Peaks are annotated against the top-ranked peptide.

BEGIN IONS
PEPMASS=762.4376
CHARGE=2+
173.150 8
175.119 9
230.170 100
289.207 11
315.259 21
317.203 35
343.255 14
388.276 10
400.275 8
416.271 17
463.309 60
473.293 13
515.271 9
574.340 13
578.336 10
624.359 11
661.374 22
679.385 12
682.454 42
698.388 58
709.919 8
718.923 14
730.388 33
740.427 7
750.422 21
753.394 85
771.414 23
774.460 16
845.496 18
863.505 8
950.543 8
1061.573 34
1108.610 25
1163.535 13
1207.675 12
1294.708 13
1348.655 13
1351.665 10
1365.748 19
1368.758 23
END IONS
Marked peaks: 463.309 y2 +K[TMT6plex]S, 578.336 y3 +D, 679.385 y4 +T, 750.422 y5 +A, 863.505 y6 +L, 950.543 y7 +S, 1108.610 y9 +GT, 1207.675 y10 +V, 317.203 b1 +[TMT6plex]-S, 416.271 b2 +V, 473.293 b3 +G, 574.340 b4 +T, 661.374 b5 +S, 774.460 b6 +L, 845.496 b7 +A, 1061.573 b9 +TD, 709.919 b10^2 +K[TMT6plex], 289.207 a1, 388.276 a2, 230.170 cleaved tag
Best match: [TMT6plex]-SVGTSLATDK[TMT6plex]S
Estimated probability: 0.99
Mods: a TMT 6/10/11-plex tag on the N-terminus and a TMT 6/10/11-plex tag on K10
Formula: C59[13C]8H116N14[15N]2O23
Monoisotopic mass: 1522.8608 Da
Mass error: -0.1 ppm
Measured neutral mass: 1522.861 Da

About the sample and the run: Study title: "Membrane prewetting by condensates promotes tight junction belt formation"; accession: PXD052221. Organism(s): Canis lupus familiaris. Time-resolved APEX2 proximity proteomics of ZO-1 in MDCK-II cells after a calcium switch, to follow how tight junction composition changes during belt assembly. Samples are compared with the calcium-depleted state (time zero) using TMT10plex labelling. Enzyme: trypsin. For these measurements the instrument was Orbitrap Fusion Lumos.